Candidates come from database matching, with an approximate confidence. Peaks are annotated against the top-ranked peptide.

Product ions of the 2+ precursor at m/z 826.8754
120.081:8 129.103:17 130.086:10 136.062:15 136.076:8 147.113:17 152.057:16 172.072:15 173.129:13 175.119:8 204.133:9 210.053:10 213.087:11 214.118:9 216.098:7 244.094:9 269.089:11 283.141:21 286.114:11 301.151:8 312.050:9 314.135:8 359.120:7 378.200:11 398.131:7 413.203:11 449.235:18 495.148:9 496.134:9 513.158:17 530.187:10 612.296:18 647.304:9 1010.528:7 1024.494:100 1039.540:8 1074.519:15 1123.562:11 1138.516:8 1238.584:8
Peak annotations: 147.113 y1 +K, 204.133 y2 +G, 378.200 y4 +SS, 449.235 y5 +A, 612.296 y6 +Y, 1024.494 y10, 1123.562 y11 +V, 1238.584 y12 +D, 172.072 b2 +NG, 286.114 b3 +N, 530.187 b5 +ED, 129.103 y1-18, 130.086 y1-17, 269.089 b3-17, 398.131 b4-17, 513.158 b5-17, 216.098 internal-NE-28, 244.094 internal-NE, 314.135 internal-PSE, 359.120 internal-NED, 413.203 internal-VPSE, 647.304 internal-PSEVYA, 136.076 immonium Y
Ranking: {"NGNEDVPSEVYASSGK": "99%"}
Modified residues: none
Formula: C68H105N19O29
Cleavages seen: 10 of 15
Residues whose order the peaks leave open: N1-G2, P7-V10

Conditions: Species in the dataset: Caenorhabditis elegans and Homo sapiens. Protease: trypsin. The instrument in this experiment was Q Exactive HF; ions were fragmented by HCD.